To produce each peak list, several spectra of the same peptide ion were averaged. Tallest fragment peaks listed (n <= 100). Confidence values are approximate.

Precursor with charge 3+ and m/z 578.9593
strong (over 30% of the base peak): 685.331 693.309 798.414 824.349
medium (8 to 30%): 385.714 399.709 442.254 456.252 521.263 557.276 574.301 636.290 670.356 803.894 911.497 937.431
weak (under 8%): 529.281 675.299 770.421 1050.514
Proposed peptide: GAPHPPQLLMGDTWSK
Match confidence: 99%
Modified residues: none | Formula: C78H119N21O22S | Monoisotopic mass: 1733.8559 Da | Bond coverage: 8 of 15
Peak assignments: 399.71: b8++; 456.25: b9++; 521.26: y4; 529.28: a6; 557.28: b6; 636.29: y5; 670.36: internal PHPPQL; 675.30: y6-H2O; 685.33: b7; 693.31: y6; 770.42: a8; 798.41: b8; 803.89: y14++; 824.35: y7; 911.50: b9; 937.43: y8; 1050.51: y9

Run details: Biological source: Zea mays. For these spectra the fragmentation method was CID.